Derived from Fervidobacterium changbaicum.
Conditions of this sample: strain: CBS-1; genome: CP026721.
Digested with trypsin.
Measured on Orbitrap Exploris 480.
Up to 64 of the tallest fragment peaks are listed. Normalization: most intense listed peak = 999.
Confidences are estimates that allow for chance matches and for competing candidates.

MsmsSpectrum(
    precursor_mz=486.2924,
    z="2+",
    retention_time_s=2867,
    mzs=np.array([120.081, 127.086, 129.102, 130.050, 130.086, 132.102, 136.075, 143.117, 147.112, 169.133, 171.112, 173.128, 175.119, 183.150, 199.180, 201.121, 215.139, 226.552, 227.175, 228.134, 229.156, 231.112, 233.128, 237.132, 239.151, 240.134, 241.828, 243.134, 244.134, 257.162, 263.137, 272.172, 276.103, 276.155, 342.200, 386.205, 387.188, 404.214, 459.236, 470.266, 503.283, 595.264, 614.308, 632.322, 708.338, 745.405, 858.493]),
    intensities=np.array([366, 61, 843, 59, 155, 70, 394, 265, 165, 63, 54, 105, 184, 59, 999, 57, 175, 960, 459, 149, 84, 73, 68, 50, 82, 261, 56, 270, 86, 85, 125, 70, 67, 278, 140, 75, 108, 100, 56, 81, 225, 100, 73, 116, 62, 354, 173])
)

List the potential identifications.
1. LIIENIEK | 0.99

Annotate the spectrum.
199.180 a2; 129.102 y1-H2O; 227.175 b2; 745.405 y6; 276.155 y2; 503.283 y4; 858.493 y7; 147.112 y1; 130.086 y1-NH3; 632.322 y5; 614.308 y5-H2O

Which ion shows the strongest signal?
mz=199.180; ion=a2; description=the first 2 residues (LI), charge 1+, minus CO

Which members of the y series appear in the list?
y1, y2, y4, y5, y6 and y7.

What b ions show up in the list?
b2.

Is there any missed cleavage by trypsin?
There are none.